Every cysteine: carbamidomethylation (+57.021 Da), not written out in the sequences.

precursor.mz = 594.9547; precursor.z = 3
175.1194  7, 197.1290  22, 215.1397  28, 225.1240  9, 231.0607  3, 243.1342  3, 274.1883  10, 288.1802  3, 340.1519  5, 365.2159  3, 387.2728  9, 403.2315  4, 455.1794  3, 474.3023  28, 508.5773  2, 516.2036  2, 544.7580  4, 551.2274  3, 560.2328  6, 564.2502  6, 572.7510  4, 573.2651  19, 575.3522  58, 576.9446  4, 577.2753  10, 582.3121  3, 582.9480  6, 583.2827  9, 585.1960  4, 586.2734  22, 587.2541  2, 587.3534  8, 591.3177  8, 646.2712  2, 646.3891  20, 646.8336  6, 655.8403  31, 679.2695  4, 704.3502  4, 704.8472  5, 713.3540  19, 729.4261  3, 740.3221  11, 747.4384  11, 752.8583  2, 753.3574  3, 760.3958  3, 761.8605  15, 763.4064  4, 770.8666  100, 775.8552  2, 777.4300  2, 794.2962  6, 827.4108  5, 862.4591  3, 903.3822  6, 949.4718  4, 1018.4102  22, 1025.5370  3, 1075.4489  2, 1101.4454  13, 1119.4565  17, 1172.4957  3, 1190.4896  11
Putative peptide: EIDDERYDTATSLVR (0.99)
Modified residues: none
Chemical formula: C74H119N21O30
Precursor mass error: -0.5 ppm
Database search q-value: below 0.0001
Species: Ferrimicrobium acidiphilum
Measured neutral mass: 1781.842 Da
Peptide ends: one end was not made by the enzyme
Peak assignments:
175.1194  y1
215.1397  a2
225.1240  b2-H2O
231.0607  int DD
243.1342  b2
274.1883  y2
288.1802  y5²⁺
340.1519  b3-H2O
365.2159  y7-H2O²⁺
387.2728  y3
455.1794  b4-H2O
474.3023  y4
516.2036  int DDER
560.2328  b9-H2O²⁺
575.3522  y5
582.3121  y10-H2O²⁺
591.3177  y10²⁺
646.2712  b11-H2O²⁺
646.3891  y6
646.8336  y11-H2O²⁺
655.8403  y11²⁺
704.3502  y12-H2O²⁺
704.8472  y12-NH3²⁺
713.3540  y12²⁺
729.4261  y7-H2O
740.3221  b6-H2O
747.4384  y7
761.8605  y13-H2O²⁺
770.8666  y13²⁺
827.4108  y14²⁺
862.4591  y8
903.3822  b7-H2O
1018.4102  b8-H2O
1025.5370  y9
1119.4565  b9-H2O
1190.4896  b10-H2O

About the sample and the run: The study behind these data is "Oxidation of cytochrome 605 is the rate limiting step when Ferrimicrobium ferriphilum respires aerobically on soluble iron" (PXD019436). The specimen is from Ferrimicrobium acidiphilum DSM 19497. Recorded for this sample: strain: DSM 19497; material: cells. The proteins underwent trypsin digestion. Measured on Orbitrap Fusion (HCD).